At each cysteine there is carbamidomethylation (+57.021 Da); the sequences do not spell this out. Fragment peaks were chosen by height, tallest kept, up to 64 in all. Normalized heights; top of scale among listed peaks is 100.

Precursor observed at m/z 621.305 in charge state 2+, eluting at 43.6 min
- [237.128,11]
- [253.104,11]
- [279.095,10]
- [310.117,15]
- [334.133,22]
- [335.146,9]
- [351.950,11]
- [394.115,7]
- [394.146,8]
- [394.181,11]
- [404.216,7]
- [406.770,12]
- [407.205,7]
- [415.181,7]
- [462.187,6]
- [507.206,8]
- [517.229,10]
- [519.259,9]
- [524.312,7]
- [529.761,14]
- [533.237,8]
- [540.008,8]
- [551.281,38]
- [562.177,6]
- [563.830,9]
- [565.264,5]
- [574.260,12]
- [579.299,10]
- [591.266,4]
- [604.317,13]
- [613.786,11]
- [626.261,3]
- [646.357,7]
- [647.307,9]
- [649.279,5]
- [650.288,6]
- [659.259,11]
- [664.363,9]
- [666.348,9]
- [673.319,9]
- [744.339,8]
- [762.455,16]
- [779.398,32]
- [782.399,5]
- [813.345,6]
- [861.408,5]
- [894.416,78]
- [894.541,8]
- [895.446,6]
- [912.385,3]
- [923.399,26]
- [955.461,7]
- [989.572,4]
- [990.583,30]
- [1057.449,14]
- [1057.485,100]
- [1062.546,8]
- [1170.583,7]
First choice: ALYDDLFDAAK
Confidence in the match: 0.99
Molecular formula: C57H84N12O19 | Monoisotopic mass: 1240.5976 Da | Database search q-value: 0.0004 | From protein: Acetyltransferase, GNAT superfamily (CCNA_03523, A0A0H3CF60)
What each peak is:
- [237.128,11] (n/a)
- [253.104,11] (n/a)
- [279.095,10] (n/a)
- [310.117,15] (n/a)
- [334.133,22] (n/a)
- [335.146,9] (n/a)
- [351.950,11] (n/a)
- [394.115,7] (n/a)
- [394.146,8] (n/a)
- [394.181,11] (n/a)
- [404.216,7] (y4)
- [406.770,12] (n/a)
- [407.205,7] (n/a)
- [415.181,7] (n/a)
- [462.187,6] (n/a)
- [507.206,8] (internal-LYDD)
- [517.229,10] (n/a)
- [519.259,9] (n/a)
- [524.312,7] (n/a)
- [529.761,14] (n/a)
- [533.237,8] (n/a)
- [540.008,8] (n/a)
- [551.281,38] (y5)
- [562.177,6] (n/a)
- [563.830,9] (n/a)
- [565.264,5] (n/a)
- [574.260,12] (n/a)
- [579.299,10] (n/a)
- [591.266,4] (n/a)
- [604.317,13] (n/a)
- [613.786,11] (n/a)
- [626.261,3] (n/a)
- [646.357,7] (y6-H2O)
- [647.307,9] (n/a)
- [649.279,5] (n/a)
- [650.288,6] (n/a)
- [659.259,11] (n/a)
- [664.363,9] (y6)
- [666.348,9] (n/a)
- [673.319,9] (b6-H2O)
- [744.339,8] (n/a)
- [762.455,16] (n/a)
- [779.398,32] (y7)
- [782.399,5] (n/a)
- [813.345,6] (n/a)
- [861.408,5] (n/a)
- [894.416,78] (y8)
- [894.541,8] (n/a)
- [895.446,6] (n/a)
- [912.385,3] (n/a)
- [923.399,26] (n/a)
- [955.461,7] (n/a)
- [989.572,4] (n/a)
- [990.583,30] (n/a)
- [1057.449,14] (n/a)
- [1057.485,100] (y9)
- [1062.546,8] (n/a)
- [1170.583,7] (y10)

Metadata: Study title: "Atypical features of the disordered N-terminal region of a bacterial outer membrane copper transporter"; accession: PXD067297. The sample was obtained from Caulobacter vibrioides NA1000. Experimental condition: strain: NA1000; medium: PYE. Proteolysis: trypsin. MS instrument: timsTOF Pro.